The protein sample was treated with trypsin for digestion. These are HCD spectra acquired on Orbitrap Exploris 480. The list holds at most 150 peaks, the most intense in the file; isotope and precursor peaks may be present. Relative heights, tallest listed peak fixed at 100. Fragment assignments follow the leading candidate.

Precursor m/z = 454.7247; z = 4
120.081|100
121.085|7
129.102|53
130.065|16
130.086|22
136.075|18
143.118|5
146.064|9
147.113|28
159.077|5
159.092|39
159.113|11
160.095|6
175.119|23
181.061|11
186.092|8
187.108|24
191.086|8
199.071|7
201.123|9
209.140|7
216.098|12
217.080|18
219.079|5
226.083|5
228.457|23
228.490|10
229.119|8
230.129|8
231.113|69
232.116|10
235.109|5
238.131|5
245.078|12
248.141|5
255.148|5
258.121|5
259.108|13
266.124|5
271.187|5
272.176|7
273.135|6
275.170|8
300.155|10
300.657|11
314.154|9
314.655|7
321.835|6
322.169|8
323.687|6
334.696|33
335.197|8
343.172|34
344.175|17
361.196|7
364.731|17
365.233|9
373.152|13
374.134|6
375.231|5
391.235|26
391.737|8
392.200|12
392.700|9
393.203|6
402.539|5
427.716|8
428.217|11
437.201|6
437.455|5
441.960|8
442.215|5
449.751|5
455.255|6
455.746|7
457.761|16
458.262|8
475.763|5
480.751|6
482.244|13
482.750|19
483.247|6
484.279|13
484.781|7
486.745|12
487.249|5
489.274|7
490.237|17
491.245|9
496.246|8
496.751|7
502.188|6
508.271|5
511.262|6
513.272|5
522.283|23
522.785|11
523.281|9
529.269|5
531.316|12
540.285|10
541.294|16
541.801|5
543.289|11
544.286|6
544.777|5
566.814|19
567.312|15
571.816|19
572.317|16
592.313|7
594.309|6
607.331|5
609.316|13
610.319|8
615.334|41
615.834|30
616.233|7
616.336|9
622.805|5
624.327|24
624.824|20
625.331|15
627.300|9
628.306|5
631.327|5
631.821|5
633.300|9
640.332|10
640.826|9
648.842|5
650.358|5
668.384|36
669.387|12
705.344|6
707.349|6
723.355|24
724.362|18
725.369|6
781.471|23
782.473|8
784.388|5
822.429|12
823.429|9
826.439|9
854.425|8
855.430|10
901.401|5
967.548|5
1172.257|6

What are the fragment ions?
F immonium: 120.081
F immonium 13C: 121.085
y1-H2O: 129.102
y2-NH3(2+): 130.065
y1-NH3: 130.086
y1: 147.113
W immonium: 159.092
W immonium 13C: 160.095
a2: 248.141
b2-H2O: 258.121
b2-NH3: 259.108
y5(2+): 334.696
y5(2+) 13C: 335.197
y8(3+): 361.196
b3-H2O: 373.152
b3-NH3: 374.134
y3: 375.231
y6(2+): 391.235
y6(2+) 13C: 391.737
y7-NH3(2+): 475.763
y7(2+): 484.279
y7(2+) 13C: 484.781
b4-H2O: 502.188
internal-HRVE: 522.283
internal-HRVE 13C: 523.281
y4: 531.316
y8(2+): 541.294
y8(2+) 13C: 541.801
b5-H2O: 616.233
y10-NH3(2+): 640.332
y10(2+): 648.842
y5: 668.384
y5 13C: 669.387
y6: 781.471
y6 13C: 782.473
y7: 967.548

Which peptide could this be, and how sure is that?
1. QFDENTNWLHRVEK (99%)
Likely co-fragmented peptide: RADFHVGAHVNTFWR, 4+, precursor 453.98. Ions: y1 175.119, b3 343.172, b4 490.237, y4 609.316, b5 627.300, y5 723.355, y6 822.429, b8 854.425